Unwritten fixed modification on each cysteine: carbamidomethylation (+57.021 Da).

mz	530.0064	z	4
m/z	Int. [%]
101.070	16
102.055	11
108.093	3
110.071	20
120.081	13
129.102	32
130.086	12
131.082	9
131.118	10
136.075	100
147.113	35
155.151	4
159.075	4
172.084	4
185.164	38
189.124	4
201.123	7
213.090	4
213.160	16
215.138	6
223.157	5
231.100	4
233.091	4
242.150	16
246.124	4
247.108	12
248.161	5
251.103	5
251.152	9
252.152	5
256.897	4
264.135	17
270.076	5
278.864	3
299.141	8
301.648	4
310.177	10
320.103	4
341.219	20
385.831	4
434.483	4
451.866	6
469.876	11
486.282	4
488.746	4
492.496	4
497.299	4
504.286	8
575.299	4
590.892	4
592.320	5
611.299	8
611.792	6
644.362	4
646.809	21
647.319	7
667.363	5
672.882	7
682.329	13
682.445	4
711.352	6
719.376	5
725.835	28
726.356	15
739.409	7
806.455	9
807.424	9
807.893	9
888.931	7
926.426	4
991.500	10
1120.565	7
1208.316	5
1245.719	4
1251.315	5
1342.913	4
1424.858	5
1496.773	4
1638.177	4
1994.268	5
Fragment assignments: 101.070 imm(Q) | 102.055 imm(E) | 110.071 imm(H) | 129.102 y1-H2O+ | 130.086 y1-NH3+ | 131.082 internal-SA-CO | 136.075 imm(Y) | 147.113 y1+ | 159.075 internal-SA | 185.164 a2+ | 213.160 b2+ | 231.100 internal-TE | 233.091 internal-YS-H2O | 242.150 internal-LQ | 251.103 internal-YS | 310.177 y2+ | 341.219 b3+ | 504.286 b4+ | 646.809 y10++ | 682.329 y11++ | 725.835 y12++
Match: VLQYYSAATEHDRSWYK
Chance of being right: 99%
Mods: none
Molecular formula: C97H137N25O29
Monoisotopic mass: 2116.0014 Da
Bonds covered: 8 of 16
Protein's organism: Homo sapiens
Observed mass: 2115.996 Da
Stretches of unproven order: V1-L2, A8-W15

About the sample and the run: Sample: Homo sapiens. The protease here was trypsin. Ion dissociation was performed by HCD.